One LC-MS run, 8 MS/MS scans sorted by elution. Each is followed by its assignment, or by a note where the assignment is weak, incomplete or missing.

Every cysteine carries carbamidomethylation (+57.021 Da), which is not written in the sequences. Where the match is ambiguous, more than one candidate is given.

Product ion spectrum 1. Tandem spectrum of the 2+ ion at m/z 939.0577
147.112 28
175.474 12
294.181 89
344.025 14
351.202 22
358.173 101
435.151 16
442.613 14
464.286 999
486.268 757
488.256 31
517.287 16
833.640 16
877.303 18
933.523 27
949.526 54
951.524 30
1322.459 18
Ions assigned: no ion series assigned
Suggested sequence: not identified

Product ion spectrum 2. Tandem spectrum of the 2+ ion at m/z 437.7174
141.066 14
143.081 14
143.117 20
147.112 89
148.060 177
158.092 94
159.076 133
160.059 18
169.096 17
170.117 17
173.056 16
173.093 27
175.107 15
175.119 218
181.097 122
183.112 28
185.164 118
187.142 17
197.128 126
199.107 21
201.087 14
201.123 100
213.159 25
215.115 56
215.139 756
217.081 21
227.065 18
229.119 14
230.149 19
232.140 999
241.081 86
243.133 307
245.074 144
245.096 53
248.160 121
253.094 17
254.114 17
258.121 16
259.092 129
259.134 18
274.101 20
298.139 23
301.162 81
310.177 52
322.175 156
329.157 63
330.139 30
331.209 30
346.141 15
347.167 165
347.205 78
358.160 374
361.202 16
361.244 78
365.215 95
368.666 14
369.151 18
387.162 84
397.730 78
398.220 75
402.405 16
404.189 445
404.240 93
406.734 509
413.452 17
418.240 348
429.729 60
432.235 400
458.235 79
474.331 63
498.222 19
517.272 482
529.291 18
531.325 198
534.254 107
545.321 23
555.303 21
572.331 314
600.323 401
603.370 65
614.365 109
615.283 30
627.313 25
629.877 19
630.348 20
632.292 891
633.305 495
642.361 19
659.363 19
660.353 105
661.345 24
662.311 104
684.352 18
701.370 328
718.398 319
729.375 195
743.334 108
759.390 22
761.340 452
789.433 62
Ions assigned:
175.119 → y_1+ +R
232.140 → y_2+ +G
517.272 → y_5+ +DGL
630.348 → y_6+ +L
759.390 → y_7+ +E
245.074 → b_2+ +DE
358.160 → b_3+ +L
158.092 → y_1-NH3+
215.115 → y_2-NH3+
227.065 → b_2-H2O+
217.081 → a_2+
Suggested sequence: DELDGLGR (prob. 45%); alternatively IDELNDR (prob. 10%); alternatively other (prob. 45%)

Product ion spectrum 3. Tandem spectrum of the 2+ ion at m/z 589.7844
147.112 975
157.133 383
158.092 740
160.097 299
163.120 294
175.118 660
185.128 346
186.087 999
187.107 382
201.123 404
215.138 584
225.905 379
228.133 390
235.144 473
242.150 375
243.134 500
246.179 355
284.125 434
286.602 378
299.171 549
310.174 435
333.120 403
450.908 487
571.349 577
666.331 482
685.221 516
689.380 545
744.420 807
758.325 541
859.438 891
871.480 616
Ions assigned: no ion series assigned
Suggested sequence: none found

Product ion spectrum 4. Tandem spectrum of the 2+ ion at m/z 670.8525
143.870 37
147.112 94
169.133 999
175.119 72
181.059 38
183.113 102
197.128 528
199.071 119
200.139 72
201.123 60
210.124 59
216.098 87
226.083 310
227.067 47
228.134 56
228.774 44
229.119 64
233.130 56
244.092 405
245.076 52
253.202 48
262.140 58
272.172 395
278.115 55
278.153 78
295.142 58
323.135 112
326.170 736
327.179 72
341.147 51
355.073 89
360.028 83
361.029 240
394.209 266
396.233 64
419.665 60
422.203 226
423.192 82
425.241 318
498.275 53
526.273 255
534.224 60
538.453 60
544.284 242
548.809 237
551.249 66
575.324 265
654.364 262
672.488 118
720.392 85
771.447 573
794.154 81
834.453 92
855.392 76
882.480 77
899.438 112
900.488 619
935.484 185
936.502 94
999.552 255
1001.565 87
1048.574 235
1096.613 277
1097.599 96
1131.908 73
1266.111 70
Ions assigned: no ion series assigned
Suggested sequence: unidentified

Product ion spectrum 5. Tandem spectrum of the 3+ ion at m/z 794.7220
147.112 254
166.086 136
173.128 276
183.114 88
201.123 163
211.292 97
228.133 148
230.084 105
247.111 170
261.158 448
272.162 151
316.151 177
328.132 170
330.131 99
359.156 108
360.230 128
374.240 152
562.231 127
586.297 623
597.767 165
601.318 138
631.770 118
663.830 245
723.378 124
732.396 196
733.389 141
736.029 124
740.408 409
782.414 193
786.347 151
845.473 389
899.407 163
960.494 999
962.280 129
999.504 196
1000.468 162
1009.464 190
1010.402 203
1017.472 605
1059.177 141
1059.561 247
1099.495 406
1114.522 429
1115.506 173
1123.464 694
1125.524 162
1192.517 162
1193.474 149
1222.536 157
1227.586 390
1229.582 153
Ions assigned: no ion series assigned
Suggested sequence: not identified

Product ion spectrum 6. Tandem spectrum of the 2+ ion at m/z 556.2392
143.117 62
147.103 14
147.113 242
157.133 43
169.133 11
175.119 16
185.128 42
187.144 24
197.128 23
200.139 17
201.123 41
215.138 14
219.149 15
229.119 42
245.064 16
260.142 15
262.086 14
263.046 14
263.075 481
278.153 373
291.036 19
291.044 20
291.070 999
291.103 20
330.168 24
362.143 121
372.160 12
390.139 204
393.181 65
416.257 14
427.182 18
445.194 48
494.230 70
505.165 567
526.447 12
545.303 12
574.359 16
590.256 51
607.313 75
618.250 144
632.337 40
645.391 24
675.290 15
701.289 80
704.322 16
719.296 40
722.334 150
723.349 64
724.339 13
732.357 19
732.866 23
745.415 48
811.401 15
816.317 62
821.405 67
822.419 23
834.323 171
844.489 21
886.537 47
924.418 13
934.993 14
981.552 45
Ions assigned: no ion series assigned
Suggested sequence: no reliable match

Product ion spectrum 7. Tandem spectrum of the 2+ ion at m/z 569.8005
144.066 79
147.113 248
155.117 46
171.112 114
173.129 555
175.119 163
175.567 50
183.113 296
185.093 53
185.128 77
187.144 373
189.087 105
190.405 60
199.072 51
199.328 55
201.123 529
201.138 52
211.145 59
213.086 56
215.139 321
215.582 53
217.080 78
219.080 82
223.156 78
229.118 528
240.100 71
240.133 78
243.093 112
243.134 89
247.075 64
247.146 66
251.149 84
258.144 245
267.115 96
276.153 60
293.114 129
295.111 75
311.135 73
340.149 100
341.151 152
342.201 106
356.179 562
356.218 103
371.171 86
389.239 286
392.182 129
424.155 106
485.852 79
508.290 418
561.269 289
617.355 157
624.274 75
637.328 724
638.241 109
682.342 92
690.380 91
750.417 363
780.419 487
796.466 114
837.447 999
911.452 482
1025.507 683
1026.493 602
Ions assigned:
175.119 → y_1+ +R
508.290 → y_4+ +AYV
637.328 → y_5+ +E
750.417 → y_6+ +I
837.447 → y_7+ +S
1025.507 → y_9+ +GM
171.112 → b_2+ +LG
371.171 → b_4-H2O+
Suggested sequence: LGMSIEAYVR (prob. 99%)
Mods: none
Intensity explained: 28%

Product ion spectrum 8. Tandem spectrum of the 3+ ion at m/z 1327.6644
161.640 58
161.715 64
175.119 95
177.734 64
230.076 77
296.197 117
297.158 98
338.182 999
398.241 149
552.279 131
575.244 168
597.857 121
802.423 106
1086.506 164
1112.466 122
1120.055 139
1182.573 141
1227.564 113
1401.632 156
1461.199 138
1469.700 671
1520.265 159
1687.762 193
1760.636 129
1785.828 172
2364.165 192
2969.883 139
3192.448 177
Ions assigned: no ion series assigned
Suggested sequence: no peptide assigned

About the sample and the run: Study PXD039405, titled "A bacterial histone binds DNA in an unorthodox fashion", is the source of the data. Sample details: organism: Bdellovibrio bacteriovorus; material: cells; extract: whole cell extract; method: Q Exactive, HCD, 120 min gradient. Protease for the digest: trypsin. Frag. method: HCD.